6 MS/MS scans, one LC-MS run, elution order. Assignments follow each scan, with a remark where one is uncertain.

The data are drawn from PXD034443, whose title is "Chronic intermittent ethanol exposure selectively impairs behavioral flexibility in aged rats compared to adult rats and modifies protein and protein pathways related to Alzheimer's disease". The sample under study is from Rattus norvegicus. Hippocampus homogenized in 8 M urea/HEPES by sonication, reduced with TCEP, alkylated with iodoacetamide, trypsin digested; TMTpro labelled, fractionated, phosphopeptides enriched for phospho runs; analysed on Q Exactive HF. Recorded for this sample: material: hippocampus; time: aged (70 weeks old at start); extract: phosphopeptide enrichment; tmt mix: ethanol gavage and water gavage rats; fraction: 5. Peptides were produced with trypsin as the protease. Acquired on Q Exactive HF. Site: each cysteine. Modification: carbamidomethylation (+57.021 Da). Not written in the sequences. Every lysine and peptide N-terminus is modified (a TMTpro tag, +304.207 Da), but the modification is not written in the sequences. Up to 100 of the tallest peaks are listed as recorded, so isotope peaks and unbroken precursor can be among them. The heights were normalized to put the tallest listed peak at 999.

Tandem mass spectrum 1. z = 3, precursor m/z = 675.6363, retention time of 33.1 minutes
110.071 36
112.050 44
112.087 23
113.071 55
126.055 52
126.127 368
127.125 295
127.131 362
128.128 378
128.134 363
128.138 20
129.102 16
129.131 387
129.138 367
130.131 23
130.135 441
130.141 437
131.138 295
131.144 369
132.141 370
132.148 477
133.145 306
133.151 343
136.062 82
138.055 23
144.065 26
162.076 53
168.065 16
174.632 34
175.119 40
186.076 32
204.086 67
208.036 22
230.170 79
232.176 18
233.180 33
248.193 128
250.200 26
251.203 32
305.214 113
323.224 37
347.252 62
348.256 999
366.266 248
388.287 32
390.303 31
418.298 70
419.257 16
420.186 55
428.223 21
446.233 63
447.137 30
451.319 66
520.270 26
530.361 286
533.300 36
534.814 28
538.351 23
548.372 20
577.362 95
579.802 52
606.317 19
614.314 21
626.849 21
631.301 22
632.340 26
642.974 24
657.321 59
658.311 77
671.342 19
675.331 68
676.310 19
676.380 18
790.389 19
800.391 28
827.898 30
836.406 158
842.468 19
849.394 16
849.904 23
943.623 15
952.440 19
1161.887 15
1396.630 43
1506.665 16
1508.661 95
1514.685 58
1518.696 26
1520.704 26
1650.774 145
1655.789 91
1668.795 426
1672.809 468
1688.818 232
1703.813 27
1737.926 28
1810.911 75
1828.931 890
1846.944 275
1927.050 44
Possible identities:
1. NNS[Phospho]S[Phospho]CRNYNK, 0.90
Monoisotopic mass: 2023.8833 Da; Intensity explained: 48%; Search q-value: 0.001; Neutral mass: 2023.887 Da
Fragment ions:
112.09  Imm-R-NH3
126.13  reporter ion
127.13  reporter ion
127.13  reporter ion
128.13  reporter ion
128.13  reporter ion
128.14  reporter ion
129.13  reporter ion
129.14  reporter ion
130.13  reporter ion
130.14  reporter ion
130.14  reporter ion
131.14  reporter ion
131.14  reporter ion
132.14  reporter ion
132.15  reporter ion
133.15  reporter ion
133.15  reporter ion
305.21  intact tag
419.26  b1
451.32  y1
533.30  b2
579.80  y6^2
614.31  y7-H3PO4^2
642.97  precursor-H3PO4^3
842.47  y4
1508.66  y9-H3PO4

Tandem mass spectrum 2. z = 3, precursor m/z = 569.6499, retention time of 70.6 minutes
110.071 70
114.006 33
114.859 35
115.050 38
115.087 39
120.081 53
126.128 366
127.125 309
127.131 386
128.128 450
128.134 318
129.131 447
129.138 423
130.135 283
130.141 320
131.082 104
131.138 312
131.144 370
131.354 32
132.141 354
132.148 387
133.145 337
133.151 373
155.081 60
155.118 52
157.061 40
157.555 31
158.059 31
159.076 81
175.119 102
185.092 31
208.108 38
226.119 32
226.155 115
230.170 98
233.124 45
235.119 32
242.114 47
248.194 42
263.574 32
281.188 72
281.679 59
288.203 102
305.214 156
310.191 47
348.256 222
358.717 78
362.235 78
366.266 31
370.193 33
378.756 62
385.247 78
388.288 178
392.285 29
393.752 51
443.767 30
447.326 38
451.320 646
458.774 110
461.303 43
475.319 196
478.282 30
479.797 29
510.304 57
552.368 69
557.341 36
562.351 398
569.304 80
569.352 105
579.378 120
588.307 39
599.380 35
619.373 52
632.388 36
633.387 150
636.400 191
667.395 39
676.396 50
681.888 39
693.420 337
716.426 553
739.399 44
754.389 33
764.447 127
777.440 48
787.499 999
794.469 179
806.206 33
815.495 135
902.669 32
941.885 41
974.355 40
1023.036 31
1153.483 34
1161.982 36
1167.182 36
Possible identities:
1. GLSAT[Phospho]VTGGQK, 0.99
Monoisotopic mass: 1705.9261 Da; Intensity explained: 68%; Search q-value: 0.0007; Neutral mass: 1705.928 Da
Fragment ions:
115.05  internal GG
126.13  reporter ion
127.13  reporter ion
127.13  reporter ion
128.13  reporter ion
128.13  reporter ion
129.13  reporter ion
129.14  reporter ion
130.14  reporter ion
130.14  reporter ion
131.08  internal SA-CO
131.14  reporter ion
131.14  reporter ion
132.14  reporter ion
132.15  reporter ion
133.15  reporter ion
133.15  reporter ion
159.08  internal SA
281.68  y2-NH3^2
305.21  intact tag
310.19  y3-NH3^2
362.24  b1
447.33  a2
451.32  y1
475.32  b2
562.35  b3
579.38  y2
619.37  y3-NH3
633.39  b4
636.40  y3
676.40  y4-NH3
693.42  y4
716.43  b5-H3PO4
777.44  y5-NH3
794.47  y5
815.50  b6-H3PO4

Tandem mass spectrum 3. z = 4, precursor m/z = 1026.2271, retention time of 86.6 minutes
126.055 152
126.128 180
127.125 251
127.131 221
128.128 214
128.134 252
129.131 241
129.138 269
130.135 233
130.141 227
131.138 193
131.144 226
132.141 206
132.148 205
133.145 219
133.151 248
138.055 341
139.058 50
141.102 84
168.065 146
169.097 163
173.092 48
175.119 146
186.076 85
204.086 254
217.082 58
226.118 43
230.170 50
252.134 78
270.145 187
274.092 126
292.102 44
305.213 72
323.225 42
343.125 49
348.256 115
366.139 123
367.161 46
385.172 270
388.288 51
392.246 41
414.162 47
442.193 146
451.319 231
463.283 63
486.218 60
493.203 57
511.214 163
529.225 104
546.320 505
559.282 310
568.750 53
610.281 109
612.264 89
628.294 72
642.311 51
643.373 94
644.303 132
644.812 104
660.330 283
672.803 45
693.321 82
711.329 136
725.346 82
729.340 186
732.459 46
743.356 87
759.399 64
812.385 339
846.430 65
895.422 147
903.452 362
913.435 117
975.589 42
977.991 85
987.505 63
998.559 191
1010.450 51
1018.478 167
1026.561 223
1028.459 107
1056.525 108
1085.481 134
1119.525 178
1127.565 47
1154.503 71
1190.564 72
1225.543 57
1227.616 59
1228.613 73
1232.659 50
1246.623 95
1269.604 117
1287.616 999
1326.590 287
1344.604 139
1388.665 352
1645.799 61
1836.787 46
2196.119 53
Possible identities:
1. SAT[Phospho]PATDGSATPATDGSVTPATDGSITPATDGSVTPATDR, 0.99
Monoisotopic mass: 4100.8872 Da; Intensity explained: 70%; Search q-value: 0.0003; Neutral mass: 4100.879 Da
Fragment ions:
126.13  reporter ion
127.13  reporter ion
127.13  reporter ion
128.13  reporter ion
128.13  reporter ion
129.13  reporter ion
129.14  reporter ion
130.14  reporter ion
130.14  reporter ion
131.14  reporter ion
131.14  reporter ion
132.14  reporter ion
132.15  reporter ion
133.15  reporter ion
133.15  reporter ion
141.10  internal PA-CO
169.10  internal PA
173.09  internal AT
175.12  y1
217.08  internal TD
252.13  internal PAT-H2O
270.15  internal PAT
305.21  intact tag
385.17  internal PATD
392.25  b1
442.19  internal PATDG
463.28  b2
529.23  internal PATDGS
546.32  b3-H3PO4
559.28  y5
643.37  b4-H3PO4
644.30  b3
660.33  y6
759.40  y7
812.39  b5
846.43  y8
895.42  b6-H2O
903.45  y9
913.44  b6
987.51  b8-H3PO4
1010.45  b7-H2O
1018.48  y10
1028.46  b7
1085.48  b8
1119.53  y11
1154.50  b9-H2O
1190.56  y12
1225.54  b10-H2O
1246.62  b11-H3PO4
1269.60  y13-H2O
1287.62  y13
1326.59  b11-H2O
1344.60  b11
1388.67  y14
1645.80  y17

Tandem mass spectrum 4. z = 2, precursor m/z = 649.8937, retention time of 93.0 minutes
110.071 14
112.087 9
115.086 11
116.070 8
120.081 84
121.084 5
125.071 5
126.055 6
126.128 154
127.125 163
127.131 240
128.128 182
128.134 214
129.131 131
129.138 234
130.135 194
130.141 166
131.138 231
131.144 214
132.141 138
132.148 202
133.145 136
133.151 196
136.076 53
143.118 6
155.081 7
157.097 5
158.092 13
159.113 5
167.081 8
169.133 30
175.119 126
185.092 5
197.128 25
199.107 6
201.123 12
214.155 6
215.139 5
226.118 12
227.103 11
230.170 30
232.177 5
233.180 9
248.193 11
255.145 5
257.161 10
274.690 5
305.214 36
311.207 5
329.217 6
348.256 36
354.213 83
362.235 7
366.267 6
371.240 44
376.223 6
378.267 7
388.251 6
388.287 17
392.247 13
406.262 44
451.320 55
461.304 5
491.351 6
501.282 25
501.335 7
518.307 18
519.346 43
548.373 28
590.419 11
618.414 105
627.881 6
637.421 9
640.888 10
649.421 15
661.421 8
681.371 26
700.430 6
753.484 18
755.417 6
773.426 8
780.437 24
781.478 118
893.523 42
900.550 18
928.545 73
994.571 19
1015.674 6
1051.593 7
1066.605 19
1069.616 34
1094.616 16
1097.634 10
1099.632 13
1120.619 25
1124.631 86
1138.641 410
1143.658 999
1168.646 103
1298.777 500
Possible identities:
1. TIVVLT[Phospho]LR, 0.90
Monoisotopic mass: 1297.7695 Da; Intensity explained: 58%; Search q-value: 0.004; Neutral mass: 1297.773 Da
Fragment ions:
112.09  Imm-R-NH3
126.13  reporter ion
127.13  reporter ion
127.13  reporter ion
128.13  reporter ion
128.13  reporter ion
129.13  reporter ion
129.14  reporter ion
130.14  reporter ion
130.14  reporter ion
131.14  reporter ion
131.14  reporter ion
132.14  reporter ion
132.15  reporter ion
133.15  reporter ion
133.15  reporter ion
158.09  y1-NH3
175.12  y1
305.21  intact tag
371.24  y3-H3PO4
378.27  a1
406.26  b1
491.35  a2
501.34  b2-H2O
519.35  b2
590.42  a3
618.41  b3
640.89  precursor-H2O^2
681.37  y5
780.44  y6
893.52  y7
1298.78  precursor

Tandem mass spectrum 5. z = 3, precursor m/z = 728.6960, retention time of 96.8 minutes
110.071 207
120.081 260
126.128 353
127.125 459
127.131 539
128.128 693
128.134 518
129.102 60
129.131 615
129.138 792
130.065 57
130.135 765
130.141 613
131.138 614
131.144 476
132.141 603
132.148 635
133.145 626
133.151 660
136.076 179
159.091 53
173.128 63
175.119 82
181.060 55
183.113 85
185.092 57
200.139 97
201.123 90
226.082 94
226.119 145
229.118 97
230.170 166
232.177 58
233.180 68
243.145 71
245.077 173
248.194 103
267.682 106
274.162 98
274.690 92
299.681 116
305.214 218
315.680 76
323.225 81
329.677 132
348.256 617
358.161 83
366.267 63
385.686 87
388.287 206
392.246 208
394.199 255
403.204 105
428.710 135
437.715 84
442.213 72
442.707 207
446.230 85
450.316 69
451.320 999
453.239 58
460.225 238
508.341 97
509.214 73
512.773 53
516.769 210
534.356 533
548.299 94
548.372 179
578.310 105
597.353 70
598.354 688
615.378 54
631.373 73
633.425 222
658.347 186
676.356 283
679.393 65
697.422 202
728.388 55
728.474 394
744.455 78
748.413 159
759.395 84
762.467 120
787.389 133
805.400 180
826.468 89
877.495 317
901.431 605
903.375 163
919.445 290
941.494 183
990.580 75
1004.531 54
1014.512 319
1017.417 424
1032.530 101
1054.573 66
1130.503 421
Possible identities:
1. SSS[Phospho]QENLLDEVM[Oxidation]K, 0.65
2. SS[Phospho]SQENLLDEVM[Oxidation]K, 0.30
The doubt is over which residue is modified.
Neutral mass: 2183.066 Da
Fragment ions under the best match:
126.13  reporter ion
127.13  reporter ion
127.13  reporter ion
128.13  reporter ion
128.13  reporter ion
129.13  reporter ion
129.14  reporter ion
130.14  reporter ion
130.14  reporter ion
131.14  reporter ion
131.14  reporter ion
132.14  reporter ion
132.15  reporter ion
133.15  reporter ion
133.15  reporter ion
267.68  y2-CH4SO^2
299.68  y2^2
305.21  intact tag
358.16  internal LDE
392.25  b1
451.32  y1
534.36  y2-CH4SO
548.30  b3-H3PO4
598.35  y2
633.43  y3-CH4SO
676.36  b4-H3PO4
697.42  y3
762.47  y4-CH4SO
805.40  b5-H3PO4
826.47  y4
877.50  y5-CH4SO
903.38  b5
919.45  b6-H3PO4
941.49  y5
990.58  y6-CH4SO
1017.42  b6
1032.53  b7-H3PO4
1054.57  y6
1130.50  b7

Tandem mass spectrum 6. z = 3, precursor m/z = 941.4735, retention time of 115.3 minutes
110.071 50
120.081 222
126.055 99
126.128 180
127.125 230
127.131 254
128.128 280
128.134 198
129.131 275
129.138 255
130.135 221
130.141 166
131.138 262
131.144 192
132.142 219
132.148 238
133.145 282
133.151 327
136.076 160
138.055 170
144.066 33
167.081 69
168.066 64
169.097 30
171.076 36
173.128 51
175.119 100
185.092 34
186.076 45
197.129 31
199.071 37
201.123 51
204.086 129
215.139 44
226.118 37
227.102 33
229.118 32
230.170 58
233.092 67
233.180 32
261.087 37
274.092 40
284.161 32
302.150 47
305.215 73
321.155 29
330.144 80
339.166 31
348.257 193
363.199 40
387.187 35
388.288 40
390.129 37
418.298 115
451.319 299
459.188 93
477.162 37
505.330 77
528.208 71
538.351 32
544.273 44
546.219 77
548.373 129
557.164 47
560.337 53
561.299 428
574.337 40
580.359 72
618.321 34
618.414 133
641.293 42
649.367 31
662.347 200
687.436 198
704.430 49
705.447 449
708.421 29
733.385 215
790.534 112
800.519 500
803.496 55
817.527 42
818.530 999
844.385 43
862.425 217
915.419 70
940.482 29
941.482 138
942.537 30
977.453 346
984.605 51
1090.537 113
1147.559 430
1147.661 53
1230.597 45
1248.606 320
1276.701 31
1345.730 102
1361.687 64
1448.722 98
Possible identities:
1. LSISLPS[Phospho]YESLTGLDEATPTSTR, 0.99
Monoisotopic mass: 2821.3959 Da; Intensity explained: 74%; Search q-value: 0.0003; Neutral mass: 2821.399 Da
Fragment ions:
126.13  reporter ion
127.13  reporter ion
127.13  reporter ion
128.13  reporter ion
128.13  reporter ion
129.13  reporter ion
129.14  reporter ion
130.14  reporter ion
130.14  reporter ion
131.14  reporter ion
131.14  reporter ion
132.14  reporter ion
132.15  reporter ion
133.15  reporter ion
133.15  reporter ion
136.08  Imm-Y
173.13  internal SI-CO
175.12  y1
197.13  internal LT-H2O
201.12  internal SI
215.14  internal LT
229.12  internal LD
305.22  intact tag
363.20  y3
387.19  internal TGLD
418.30  b1
505.33  b2
544.27  y5-NH3
557.16  internal PS[Phospho]YE
561.30  y5
618.41  b3
662.35  y6
687.44  b4-H2O
705.45  b4
733.39  y7
790.53  a5
800.52  b5-H2O
818.53  b5
862.43  y8
977.45  y9
984.61  b7-H3PO4
1090.54  y10
1147.56  y11
1147.66  b8-H3PO4
1230.60  y12-H2O
1248.61  y12
1276.70  b9-H3PO4
1361.69  y13
1448.72  y14